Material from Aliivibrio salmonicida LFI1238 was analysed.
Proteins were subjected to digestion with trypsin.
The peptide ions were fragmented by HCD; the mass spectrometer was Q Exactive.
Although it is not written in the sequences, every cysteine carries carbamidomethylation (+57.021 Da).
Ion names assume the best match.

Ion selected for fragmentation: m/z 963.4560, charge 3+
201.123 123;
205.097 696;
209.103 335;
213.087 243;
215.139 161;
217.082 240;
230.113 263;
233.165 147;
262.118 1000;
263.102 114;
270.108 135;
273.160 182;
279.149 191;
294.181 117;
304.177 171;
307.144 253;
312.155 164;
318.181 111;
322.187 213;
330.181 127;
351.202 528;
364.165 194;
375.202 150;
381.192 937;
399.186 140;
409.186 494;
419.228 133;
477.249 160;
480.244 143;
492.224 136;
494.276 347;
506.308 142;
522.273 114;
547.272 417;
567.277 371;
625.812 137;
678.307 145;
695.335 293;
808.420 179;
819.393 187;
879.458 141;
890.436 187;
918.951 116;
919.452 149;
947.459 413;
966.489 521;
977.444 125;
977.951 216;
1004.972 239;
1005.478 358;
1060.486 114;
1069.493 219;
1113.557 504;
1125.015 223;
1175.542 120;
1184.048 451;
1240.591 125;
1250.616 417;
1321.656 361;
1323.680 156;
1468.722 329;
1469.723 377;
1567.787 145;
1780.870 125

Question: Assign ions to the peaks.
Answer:
mz,ion
294.181,y2
351.202,y3
480.244,y4
567.277,y5
695.335,y6
808.420,y7
879.458,y8
966.489,y9
1113.557,y10
1250.616,y11
625.812,y11(2+)
1321.656,y12
1468.722,y13
1567.787,y14
890.436,y16(2+)
918.951,y17(2+)
947.459,y18(2+)
1004.972,y19(2+)
1069.493,y20(2+)
1184.048,y22(2+)
1240.591,y23(2+)
205.097,b2
262.118,b3
409.186,b4
522.273,b5
678.307,y6-NH3
1060.486,y20-H2O(2+)
1125.015,y21-NH3(2+)
1175.542,y22-NH3(2+)
977.444,b9-H2O
381.192,a4
494.276,a5
209.103,internal AH
213.087,internal PD
215.139,internal IT
217.082,internal SE
230.113,internal TQ
270.108,internal GPD
312.155,internal PDV
318.181,internal GFI
419.228,internal GFIT
919.452,y17(2+) 13C
1005.478,y19(2+) 13C
1469.723,y13 13C

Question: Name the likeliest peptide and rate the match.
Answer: GFGFITQEN[Deamidated]GGPDVFAHFSAIQSEGFK 99%

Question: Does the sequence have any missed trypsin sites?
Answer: None were missed.